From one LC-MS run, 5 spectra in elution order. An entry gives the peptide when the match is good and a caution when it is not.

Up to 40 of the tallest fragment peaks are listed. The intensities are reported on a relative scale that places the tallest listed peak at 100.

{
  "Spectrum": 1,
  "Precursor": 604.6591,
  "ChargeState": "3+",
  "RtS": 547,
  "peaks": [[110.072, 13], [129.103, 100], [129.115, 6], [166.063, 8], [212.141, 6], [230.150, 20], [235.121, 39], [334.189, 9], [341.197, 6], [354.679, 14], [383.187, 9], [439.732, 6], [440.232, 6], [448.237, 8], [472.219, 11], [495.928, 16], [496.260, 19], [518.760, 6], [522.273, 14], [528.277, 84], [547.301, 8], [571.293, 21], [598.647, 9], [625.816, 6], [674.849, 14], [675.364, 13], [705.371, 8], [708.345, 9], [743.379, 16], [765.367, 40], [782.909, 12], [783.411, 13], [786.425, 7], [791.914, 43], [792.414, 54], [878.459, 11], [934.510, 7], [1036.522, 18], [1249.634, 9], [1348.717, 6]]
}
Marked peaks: 110.072 -> Imm-H | 129.103 -> y1-H2O | 212.141 -> b2-H2O | 230.150 -> b2 | 235.121 -> int PH | 334.189 -> int PHV | 354.679 -> y6++ | 383.187 -> y7++ | 439.732 -> y8++ | 440.232 -> y8++ isotope | 472.219 -> y4 | 495.928 -> y14+++ | 496.260 -> y14+++ isotope | 518.760 -> y10++ | 528.277 -> y15+++ | 547.301 -> int PHVNV | 571.293 -> y5 | 598.647 -> p-H2O+++ | 674.849 -> y13++ | 708.345 -> y6 | 743.379 -> y14++ | 765.367 -> y7 | 782.909 -> y15-H2O++ | 783.411 -> y15-H2O++ isotope | 791.914 -> y15++ | 792.414 -> y15++ isotope | 878.459 -> y8 | 934.510 -> b9 | 1036.522 -> y10 | 1249.634 -> y12 | 1348.717 -> y13
Peptide candidates:
  TKPHVNVGTIGHVDH[+15.9949]GK	55%
  TKPHVNVGTIGH[+15.9949]VDHGK	5%
Same sequence; the site is what is uncertain.

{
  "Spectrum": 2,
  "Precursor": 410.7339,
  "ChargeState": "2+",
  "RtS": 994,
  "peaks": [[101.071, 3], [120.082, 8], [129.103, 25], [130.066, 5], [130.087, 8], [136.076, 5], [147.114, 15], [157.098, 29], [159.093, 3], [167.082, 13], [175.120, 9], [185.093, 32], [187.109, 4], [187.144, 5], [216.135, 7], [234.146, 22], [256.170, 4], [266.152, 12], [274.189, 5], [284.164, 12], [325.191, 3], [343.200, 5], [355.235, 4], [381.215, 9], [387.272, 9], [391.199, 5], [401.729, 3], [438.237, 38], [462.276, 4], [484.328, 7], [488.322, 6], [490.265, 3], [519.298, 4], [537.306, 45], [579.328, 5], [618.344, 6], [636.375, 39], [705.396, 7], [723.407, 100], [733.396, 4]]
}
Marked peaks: 120.082 -> Imm-F | 129.103 -> y1-H2O | 130.087 -> y1-NH3 | 147.114 -> y1 | 157.098 -> a2 | 167.082 -> b2-H2O | 185.093 -> b2 | 187.109 -> int SV | 216.135 -> y2-H2O | 234.146 -> y2 | 256.170 -> a3 | 266.152 -> b3-H2O | 284.164 -> b3 | 343.200 -> int SVVG | 381.215 -> y3 | 391.199 -> int VGFS | 401.729 -> p-H2O++ | 438.237 -> y4 | 519.298 -> y5-H2O | 537.306 -> y5 | 636.375 -> y6 | 705.396 -> y7-H2O | 723.407 -> y7
Peptide candidates:
  PSVVGFSK	99%
Modifications: none
Share of listed intensity explained: 84%

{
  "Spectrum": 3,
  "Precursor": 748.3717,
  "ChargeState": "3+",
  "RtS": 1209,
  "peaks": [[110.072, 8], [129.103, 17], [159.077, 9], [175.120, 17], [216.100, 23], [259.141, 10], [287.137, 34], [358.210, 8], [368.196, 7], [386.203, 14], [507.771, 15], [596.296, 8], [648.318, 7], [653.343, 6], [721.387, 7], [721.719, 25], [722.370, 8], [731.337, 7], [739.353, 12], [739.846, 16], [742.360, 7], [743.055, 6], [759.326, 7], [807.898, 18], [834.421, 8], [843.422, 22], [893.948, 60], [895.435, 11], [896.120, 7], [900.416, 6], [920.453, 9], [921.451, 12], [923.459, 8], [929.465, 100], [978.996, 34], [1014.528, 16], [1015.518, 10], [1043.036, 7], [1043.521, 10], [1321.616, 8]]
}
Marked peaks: 159.077 -> b2 | 175.120 -> y1 | 216.100 -> b3 | 259.141 -> a4 | 287.137 -> b4 | 358.210 -> a5 | 368.196 -> b5-H2O | 386.203 -> b5 | 507.771 -> y8++ | 742.360 -> p-H2O+++ | 807.898 -> y13++ | 834.421 -> y14-H2O++ | 843.422 -> y14++ | 893.948 -> y15++ | 920.453 -> y16-H2O++ | 929.465 -> y16++ | 978.996 -> y17++ | 1014.528 -> y8 | 1043.036 -> y19++
Peptide candidates:
  TGGAVATAFDQID[-18.0106]KAPEERER	20%
  TGGAVATAFD[-18.0106]QIDKAPEERER	15%
Same sequence; the site is what is uncertain.

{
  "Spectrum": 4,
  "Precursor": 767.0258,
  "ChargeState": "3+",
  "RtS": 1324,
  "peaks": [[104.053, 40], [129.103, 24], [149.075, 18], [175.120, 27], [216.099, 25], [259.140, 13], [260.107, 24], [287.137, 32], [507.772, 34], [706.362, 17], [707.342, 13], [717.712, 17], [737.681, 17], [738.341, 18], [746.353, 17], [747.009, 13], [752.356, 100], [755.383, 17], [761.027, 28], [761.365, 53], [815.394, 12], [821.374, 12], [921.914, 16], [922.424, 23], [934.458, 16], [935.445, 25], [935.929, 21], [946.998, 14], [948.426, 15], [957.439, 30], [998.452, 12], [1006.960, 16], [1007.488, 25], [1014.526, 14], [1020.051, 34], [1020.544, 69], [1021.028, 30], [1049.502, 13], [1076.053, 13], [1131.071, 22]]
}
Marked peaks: 175.120 -> y1 | 216.099 -> b3 | 259.140 -> a4 | 287.137 -> b4 | 507.772 -> y8++ | 761.027 -> p-H2O+++ | 761.365 -> p-NH3+++ | 815.394 -> y6 | 921.914 -> y15++ | 948.426 -> y16-H2O++ | 957.439 -> y16++ | 998.452 -> b19++ | 1006.960 -> y17++ | 1014.526 -> y8
Peptide candidates:
  TGGAVATAFDQIDKAPEERER, carrying a calcium ion in place of two protons (+37.947 Da) at an undetermined site	40%

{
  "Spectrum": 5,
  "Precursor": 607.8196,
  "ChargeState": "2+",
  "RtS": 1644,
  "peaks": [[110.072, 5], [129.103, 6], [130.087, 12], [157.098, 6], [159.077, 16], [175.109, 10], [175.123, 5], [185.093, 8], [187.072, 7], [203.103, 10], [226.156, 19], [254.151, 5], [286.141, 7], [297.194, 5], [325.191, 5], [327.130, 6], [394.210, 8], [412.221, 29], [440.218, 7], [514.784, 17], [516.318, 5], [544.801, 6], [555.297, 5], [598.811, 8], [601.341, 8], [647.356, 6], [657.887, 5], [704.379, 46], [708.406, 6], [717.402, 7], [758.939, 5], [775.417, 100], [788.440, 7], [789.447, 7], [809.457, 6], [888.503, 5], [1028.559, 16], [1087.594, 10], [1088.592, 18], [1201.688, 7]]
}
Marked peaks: 159.077 -> a2 | 187.072 -> b2 | 254.151 -> int GT[-18.0106]I | 325.191 -> int AGT[-18.0106]I | 327.130 -> b4 | 412.221 -> a5 | 440.218 -> b5 | 514.784 -> y10++ | 516.318 -> y4 | 598.811 -> p-H2O++ | 647.356 -> y5 | 704.379 -> y6 | 775.417 -> y7 | 888.503 -> y8 | 1028.559 -> y10
Peptide candidates:
  DAGT[-18.0106]IAGMEVLR	85%
Modifications: dehydration on T4
Share of listed intensity explained: 59%

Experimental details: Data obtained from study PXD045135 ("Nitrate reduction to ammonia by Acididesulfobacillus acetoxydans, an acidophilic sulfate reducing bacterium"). Species: Acididesulfobacillus acetoxydans. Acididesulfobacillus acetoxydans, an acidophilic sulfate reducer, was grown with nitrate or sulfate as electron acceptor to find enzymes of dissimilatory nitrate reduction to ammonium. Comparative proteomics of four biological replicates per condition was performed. The sample was digested using trypsin. These are HCD spectra acquired on Orbitrap Exploris 480.